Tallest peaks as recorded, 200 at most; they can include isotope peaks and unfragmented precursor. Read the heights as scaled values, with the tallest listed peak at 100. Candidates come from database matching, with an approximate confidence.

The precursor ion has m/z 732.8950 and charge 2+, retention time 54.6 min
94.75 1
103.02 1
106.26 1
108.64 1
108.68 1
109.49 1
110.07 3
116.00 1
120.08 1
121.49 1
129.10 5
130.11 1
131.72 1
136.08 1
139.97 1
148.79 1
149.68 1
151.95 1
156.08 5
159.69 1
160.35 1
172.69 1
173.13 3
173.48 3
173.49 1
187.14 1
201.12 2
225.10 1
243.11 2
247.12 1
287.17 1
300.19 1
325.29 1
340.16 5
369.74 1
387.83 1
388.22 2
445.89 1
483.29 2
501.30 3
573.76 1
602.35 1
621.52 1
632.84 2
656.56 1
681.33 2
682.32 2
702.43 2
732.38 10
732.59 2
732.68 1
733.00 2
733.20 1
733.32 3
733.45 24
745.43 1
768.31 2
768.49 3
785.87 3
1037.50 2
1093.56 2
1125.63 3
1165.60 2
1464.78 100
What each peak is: 156.08 -> y1 +H | 243.11 -> y2 +S | 340.16 -> y3 +P | 682.32 -> y6 +NLD | 1037.50 -> y9 +NLQ | 1165.60 -> y10 +K | 632.84 -> y11++ +V | 201.12 -> b2 +SI | 300.19 -> b3 +V | 1125.63 -> b10 | 225.10 -> y2-H2O | 173.13 -> a2 | 1464.78 -> parent | 110.07 -> Imm-H
Sequence: SIVKNLQNLDPSH (prob. 99%)
PTMs: none | Formula: C63H105N19O21 | Cleavages seen: 7 of 12 | Species: Homo sapiens | Neutral mass: 1463.775 Da

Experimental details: Origin (species): Homo sapiens. Sample conditions: run type: fraction series; strain: SK-N-MC expressing HLA-A*02:01; material: cells; health: Ewing sarcoma; treatment: untreated; extract: HLA class I peptides (bb7.2 immunoprecipitation); fraction: 10. Protease digestion: not performed. Instrument: Orbitrap Fusion.